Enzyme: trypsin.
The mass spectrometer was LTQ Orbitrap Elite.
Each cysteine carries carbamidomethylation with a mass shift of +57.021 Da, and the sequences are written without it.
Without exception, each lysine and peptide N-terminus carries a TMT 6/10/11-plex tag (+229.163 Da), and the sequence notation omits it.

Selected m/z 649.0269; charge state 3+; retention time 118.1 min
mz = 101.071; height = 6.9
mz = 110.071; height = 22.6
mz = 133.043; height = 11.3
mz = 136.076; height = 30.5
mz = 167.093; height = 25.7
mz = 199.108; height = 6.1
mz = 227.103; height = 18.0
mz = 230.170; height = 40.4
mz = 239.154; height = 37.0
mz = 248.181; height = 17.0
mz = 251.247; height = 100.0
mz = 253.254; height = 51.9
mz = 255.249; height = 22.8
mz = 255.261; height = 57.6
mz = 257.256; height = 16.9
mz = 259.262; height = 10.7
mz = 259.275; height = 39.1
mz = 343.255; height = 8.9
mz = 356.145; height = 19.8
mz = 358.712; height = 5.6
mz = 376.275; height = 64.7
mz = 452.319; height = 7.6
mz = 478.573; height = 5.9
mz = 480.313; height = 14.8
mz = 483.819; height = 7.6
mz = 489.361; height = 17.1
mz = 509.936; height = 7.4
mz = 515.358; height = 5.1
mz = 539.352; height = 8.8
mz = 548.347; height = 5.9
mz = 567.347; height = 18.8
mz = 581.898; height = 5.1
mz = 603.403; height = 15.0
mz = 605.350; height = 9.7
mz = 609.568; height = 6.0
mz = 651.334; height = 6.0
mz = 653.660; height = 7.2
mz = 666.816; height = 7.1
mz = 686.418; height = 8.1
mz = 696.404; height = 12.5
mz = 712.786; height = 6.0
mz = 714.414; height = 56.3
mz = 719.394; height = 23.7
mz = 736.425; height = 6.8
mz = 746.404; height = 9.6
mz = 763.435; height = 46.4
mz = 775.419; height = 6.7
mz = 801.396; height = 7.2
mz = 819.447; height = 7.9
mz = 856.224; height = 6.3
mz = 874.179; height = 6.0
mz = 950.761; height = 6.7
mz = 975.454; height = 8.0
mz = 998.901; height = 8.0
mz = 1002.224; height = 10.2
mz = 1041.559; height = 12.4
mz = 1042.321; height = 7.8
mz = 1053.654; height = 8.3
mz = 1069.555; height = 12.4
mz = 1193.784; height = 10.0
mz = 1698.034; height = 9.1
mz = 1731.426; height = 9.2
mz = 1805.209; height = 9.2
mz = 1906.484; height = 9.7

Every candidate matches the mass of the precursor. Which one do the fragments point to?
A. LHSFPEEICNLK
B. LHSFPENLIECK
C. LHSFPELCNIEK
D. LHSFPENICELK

Candidate A. The counts of b and y ions that match are 9 for A, 5 for B, 5 for C and 6 for D.

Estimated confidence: high
Matched peaks: [(110.071, "imm(H)"), (133.043, "imm(C(cam))"), (230.170, "intact tag"), (343.255, "b(1)"), (356.145, "PEE internal"), (376.275, "y(1)"), (452.319, "a(2)"), (480.313, "b(2)"), (489.361, "y(2)"), (539.352, "a(3)"), (567.347, "b(3)"), (603.403, "y(3)"), (686.418, "a(4)"), (696.404, "b(4)-H2O"), (714.414, "b(4)"), (746.404, "y(4)-NH3"), (763.435, "y(4)"), (1041.559, "a(7)"), (1069.555, "b(7)")]